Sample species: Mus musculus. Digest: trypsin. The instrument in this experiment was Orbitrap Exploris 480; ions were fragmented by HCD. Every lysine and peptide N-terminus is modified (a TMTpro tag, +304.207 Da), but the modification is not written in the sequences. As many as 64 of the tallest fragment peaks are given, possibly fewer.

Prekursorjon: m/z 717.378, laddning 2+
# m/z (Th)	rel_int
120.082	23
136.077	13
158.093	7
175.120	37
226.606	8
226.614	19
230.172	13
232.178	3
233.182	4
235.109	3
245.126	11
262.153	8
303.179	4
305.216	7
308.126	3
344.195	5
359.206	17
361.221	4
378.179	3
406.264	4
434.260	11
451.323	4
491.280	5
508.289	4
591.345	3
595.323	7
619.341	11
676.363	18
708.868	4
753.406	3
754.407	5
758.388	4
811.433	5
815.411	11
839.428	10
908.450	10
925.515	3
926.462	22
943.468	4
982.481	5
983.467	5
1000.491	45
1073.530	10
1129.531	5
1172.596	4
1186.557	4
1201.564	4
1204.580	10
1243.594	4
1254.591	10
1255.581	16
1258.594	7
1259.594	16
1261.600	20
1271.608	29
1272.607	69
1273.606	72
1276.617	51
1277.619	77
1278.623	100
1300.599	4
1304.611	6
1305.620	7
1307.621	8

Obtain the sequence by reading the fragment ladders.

Given a precursor m/z of 717.378 and a charge of 2+, the neutral mass equals 1432.741 Da.

y series, C-terminal end first, starting from the mass of water plus a proton (19.018):
y1 175.120: +156.102 = R
y2 262.153: +87.033 = S
y3 361.221: +99.068 = V
y4 508.289: +147.068 = F
y5 595.323: +87.034 = S
y6 758.388: +163.065 = Y
y7 815.411: +57.023 = G
y8 943.468: +128.057 = Q
y9 1000.491: +57.023 = G
Delta mass, final y ion to intact peptide (MH+): 433.26 = E with the terminal +304.21

For the b series, read from the N-terminus and start from a proton (1.007):
b1 434.260: +433.253 = E with the terminal +304.21
b2 491.280: +57.020 = G
b3 619.341: +128.061 = Q
b4 676.363: +57.022 = G
b5 839.428: +163.065 = Y
b6 926.462: +87.034 = S
b7 1073.530: +147.068 = F
b8 1172.596: +99.066 = V
The whole peptide (MH+ - H2O) lies 243.14 above the last b ion, matching a gap that could be R + S

EGQGYSFVSR matches; calculated mass 1432.727 Da.

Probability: 99%
Peak assignments: 120.082: imm. F, 136.077: imm. Y, 158.093: y1-17, 175.120: y1, 245.126: y2-17, 262.153: y2, 305.216: cleaved tag, 308.126: int GYS, 344.195: y3-17, 361.221: y3, 406.264: a1, 434.260: b1, 491.280: b2, 508.289: y4, 591.345: a3, 595.323: y5, 619.341: b3, 676.363: b4, 708.868: precursor-17^2, 758.388: y6, 811.433: a5, 815.411: y7, 839.428: b5, 908.450: b6-18, 926.462: b6, 943.468: y8, 982.481: y9-18, 983.467: y9-17, 1000.491: y9, 1073.530: b7, 1172.596: b8